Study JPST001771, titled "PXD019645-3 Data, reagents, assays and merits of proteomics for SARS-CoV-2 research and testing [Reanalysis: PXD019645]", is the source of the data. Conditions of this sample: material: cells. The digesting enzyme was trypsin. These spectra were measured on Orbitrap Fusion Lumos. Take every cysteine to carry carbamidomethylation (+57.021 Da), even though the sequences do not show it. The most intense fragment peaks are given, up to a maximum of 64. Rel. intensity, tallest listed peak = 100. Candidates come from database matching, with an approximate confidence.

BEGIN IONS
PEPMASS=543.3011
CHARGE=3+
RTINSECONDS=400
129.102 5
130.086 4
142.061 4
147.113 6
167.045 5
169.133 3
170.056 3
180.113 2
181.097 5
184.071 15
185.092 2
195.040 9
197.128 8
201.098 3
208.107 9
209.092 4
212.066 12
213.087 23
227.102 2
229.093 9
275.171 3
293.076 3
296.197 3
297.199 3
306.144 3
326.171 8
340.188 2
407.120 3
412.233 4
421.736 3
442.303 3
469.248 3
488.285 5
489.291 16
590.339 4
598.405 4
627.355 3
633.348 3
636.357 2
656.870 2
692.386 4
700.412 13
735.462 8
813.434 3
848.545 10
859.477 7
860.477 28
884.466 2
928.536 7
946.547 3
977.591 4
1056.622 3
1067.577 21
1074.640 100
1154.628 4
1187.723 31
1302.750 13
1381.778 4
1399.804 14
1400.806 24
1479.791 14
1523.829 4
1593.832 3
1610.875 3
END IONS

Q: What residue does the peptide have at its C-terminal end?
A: That is lysine (K).

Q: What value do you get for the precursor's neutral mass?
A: 1626.881 Da = 3 × (m/z − 1.00728).

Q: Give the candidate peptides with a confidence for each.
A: NNPDIPELHRPVVK
Certainty: very strong, 99%

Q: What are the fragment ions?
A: y1-H2O+ at 129.102; y1-NH3+ at 130.086; y1+ at 147.113; int PV-CO at 169.133; int PD-CO at 185.092; int PV at 197.128; a2+ at 201.098; int PE-H2O at 209.092; b2-NH3+ at 212.066; int PD at 213.087; int PE at 227.102; b2+ at 229.093; int PVV at 296.197; int PDI at 326.171; int IPE at 340.188; y4+ at 442.303; y5+ at 598.405; int PELHR at 633.348; y12++ at 700.412; y6+ at 735.462; y7+ at 848.545; y8+ at 977.591; y9-H2O+ at 1056.622; y9+ at 1074.640; y10+ at 1187.723; y11+ at 1302.750; y12+ at 1399.804

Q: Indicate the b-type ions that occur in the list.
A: b2.

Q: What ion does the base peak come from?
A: That peak, m/z 1074.640, is y9+: the last 9 residues (PELHRPVVK), charge 1+.

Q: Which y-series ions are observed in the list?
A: y1, y4, y5, y6, y7, y8, y9, y10, y11 and y12.

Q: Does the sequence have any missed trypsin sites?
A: The peptide contains none.